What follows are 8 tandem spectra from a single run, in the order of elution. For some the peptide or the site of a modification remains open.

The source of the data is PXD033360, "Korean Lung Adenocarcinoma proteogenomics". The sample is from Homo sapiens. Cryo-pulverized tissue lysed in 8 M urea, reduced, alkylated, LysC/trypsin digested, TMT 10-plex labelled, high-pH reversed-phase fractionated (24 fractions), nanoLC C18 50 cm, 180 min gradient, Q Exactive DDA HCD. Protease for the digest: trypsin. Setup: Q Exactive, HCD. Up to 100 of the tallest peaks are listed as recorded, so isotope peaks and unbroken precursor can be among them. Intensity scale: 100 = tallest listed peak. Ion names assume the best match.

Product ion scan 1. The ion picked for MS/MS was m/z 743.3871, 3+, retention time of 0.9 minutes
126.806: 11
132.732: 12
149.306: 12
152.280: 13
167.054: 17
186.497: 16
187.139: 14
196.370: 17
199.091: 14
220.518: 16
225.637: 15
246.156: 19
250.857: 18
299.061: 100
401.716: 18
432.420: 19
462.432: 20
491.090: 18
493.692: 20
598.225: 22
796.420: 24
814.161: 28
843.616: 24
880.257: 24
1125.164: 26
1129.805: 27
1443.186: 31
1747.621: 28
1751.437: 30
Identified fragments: no ion series assigned
Suggested sequence: no reliable match
Observed mass: 2227.139 Da

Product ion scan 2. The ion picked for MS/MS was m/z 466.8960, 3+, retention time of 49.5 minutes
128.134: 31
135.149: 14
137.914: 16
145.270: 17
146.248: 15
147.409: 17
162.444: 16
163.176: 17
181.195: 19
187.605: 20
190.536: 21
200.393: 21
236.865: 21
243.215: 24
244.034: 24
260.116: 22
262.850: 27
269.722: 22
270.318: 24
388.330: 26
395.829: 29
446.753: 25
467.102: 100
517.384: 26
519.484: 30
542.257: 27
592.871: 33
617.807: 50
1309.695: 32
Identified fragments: no ion series assigned
Suggested sequence: unknown
Observed mass: 1397.666 Da

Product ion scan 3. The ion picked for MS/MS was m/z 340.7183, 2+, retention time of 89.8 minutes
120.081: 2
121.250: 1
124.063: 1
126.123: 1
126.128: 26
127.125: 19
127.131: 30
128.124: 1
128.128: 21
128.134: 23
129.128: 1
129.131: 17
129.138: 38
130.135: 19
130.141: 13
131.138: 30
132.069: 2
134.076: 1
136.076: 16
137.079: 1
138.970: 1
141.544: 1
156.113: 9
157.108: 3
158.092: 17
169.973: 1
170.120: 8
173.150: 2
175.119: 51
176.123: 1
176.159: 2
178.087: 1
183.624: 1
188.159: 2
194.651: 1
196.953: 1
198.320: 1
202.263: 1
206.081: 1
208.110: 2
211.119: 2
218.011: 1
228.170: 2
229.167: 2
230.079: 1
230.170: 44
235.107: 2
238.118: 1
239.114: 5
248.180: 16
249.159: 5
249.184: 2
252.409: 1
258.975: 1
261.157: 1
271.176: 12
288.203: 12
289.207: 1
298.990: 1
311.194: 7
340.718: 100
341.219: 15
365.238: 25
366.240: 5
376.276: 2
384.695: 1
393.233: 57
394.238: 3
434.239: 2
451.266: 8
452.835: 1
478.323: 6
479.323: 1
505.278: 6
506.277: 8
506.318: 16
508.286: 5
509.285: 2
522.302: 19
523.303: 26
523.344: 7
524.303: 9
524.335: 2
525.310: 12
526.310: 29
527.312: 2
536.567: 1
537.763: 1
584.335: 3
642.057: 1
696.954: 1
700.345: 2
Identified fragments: no ion series assigned
Suggested sequence: no confident match
Observed mass: 679.422 Da

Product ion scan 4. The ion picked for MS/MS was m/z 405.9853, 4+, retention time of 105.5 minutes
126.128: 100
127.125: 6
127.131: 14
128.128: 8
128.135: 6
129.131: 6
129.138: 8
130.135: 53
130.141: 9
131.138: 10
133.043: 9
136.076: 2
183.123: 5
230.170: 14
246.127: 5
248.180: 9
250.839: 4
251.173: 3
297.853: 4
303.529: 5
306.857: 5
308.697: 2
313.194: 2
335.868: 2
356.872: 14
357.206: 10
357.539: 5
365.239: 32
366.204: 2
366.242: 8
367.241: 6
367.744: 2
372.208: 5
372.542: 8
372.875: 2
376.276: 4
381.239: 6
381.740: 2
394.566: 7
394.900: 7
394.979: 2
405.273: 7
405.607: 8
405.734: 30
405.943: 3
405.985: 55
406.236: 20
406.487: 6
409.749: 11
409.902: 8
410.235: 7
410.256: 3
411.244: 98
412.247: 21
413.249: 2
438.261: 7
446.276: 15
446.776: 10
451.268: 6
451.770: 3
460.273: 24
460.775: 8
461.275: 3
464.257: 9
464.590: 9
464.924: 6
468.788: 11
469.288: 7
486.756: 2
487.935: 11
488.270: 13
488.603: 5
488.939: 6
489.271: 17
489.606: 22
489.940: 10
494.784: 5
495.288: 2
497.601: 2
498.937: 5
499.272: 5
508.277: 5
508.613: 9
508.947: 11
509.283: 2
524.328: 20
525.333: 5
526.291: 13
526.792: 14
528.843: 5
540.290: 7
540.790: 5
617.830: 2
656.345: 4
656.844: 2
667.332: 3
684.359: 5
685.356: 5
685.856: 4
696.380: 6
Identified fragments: no ion series assigned
Suggested sequence: no reliable match
Observed mass: 1619.912 Da

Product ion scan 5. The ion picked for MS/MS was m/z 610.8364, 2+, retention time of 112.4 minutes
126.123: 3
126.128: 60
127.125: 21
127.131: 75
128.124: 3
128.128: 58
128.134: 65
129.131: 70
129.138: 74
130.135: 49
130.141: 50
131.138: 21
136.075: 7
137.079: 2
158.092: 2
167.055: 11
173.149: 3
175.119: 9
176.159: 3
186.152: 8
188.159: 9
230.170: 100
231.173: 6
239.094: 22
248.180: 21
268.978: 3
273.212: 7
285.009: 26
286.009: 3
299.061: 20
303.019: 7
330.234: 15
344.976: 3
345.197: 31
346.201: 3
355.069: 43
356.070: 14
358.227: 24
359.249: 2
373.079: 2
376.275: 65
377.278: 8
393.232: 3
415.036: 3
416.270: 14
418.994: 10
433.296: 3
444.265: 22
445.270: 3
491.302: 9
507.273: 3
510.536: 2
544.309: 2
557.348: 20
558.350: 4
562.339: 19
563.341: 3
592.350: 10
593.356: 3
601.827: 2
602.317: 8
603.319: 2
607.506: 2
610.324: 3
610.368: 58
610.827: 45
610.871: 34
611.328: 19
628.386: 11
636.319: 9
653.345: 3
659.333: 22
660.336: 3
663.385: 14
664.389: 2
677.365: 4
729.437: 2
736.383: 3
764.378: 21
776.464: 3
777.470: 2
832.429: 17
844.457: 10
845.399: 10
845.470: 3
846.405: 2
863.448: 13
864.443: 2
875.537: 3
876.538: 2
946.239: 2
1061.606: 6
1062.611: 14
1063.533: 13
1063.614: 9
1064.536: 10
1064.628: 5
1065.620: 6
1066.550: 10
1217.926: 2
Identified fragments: no ion series assigned
Suggested sequence: no reliable match
Observed mass: 1219.658 Da

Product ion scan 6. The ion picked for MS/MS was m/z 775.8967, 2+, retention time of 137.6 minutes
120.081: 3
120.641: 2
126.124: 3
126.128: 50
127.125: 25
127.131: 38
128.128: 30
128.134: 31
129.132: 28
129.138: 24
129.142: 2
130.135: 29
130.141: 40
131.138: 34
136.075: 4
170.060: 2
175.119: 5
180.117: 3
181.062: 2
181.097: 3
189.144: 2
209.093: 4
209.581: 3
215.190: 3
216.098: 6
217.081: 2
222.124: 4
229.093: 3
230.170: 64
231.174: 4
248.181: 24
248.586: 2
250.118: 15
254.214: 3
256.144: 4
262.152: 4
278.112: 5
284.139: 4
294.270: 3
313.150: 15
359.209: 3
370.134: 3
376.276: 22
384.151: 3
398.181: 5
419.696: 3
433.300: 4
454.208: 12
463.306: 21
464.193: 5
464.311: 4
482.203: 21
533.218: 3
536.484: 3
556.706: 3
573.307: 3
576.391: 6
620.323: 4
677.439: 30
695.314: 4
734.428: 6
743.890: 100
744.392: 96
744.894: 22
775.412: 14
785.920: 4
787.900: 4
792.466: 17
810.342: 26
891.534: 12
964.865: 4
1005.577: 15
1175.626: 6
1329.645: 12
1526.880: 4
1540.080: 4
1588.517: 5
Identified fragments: no ion series assigned
Suggested sequence: unknown
Observed mass: 1549.779 Da

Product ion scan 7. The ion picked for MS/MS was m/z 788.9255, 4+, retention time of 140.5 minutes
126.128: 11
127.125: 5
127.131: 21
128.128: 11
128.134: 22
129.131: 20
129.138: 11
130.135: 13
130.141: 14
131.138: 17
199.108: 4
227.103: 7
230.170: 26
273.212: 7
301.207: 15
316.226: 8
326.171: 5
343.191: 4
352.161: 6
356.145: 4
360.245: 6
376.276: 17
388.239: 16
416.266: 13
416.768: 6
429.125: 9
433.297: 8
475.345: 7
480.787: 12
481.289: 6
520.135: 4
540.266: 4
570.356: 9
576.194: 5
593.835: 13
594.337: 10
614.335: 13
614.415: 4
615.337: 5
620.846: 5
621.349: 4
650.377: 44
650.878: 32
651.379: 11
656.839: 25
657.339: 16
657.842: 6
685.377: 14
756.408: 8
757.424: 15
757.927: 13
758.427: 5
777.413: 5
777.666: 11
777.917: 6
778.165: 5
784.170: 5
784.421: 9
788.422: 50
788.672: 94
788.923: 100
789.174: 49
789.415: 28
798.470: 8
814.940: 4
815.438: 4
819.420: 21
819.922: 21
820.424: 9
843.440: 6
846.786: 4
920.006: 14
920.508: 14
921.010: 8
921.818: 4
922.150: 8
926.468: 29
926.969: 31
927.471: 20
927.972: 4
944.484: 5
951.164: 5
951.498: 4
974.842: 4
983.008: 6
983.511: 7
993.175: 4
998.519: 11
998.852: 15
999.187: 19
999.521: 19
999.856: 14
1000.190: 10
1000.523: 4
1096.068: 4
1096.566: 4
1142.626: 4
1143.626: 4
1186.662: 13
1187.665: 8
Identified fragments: no ion series assigned
Suggested sequence: not identified
Observed mass: 3151.673 Da

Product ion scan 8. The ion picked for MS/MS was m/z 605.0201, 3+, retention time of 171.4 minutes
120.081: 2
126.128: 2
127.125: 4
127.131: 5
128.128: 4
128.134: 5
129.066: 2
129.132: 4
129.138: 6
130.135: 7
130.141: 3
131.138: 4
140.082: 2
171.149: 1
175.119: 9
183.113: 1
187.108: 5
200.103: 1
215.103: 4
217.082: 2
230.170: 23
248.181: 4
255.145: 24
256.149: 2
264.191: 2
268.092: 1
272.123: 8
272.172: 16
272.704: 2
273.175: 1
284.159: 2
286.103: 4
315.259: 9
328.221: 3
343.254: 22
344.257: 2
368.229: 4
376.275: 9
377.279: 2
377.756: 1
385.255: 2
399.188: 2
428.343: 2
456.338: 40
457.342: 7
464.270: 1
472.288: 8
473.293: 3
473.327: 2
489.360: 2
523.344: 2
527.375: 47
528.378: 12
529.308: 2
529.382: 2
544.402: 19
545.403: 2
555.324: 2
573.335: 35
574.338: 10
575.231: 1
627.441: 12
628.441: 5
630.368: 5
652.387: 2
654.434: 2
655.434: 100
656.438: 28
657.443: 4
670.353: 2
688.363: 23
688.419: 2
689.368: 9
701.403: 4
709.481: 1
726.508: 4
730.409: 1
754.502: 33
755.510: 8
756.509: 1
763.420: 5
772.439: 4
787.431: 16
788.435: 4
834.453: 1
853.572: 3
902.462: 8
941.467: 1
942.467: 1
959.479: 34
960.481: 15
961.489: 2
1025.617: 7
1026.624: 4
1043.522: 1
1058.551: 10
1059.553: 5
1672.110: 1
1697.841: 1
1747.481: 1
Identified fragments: no ion series assigned
Suggested sequence: no reliable match
Observed mass: 1812.038 Da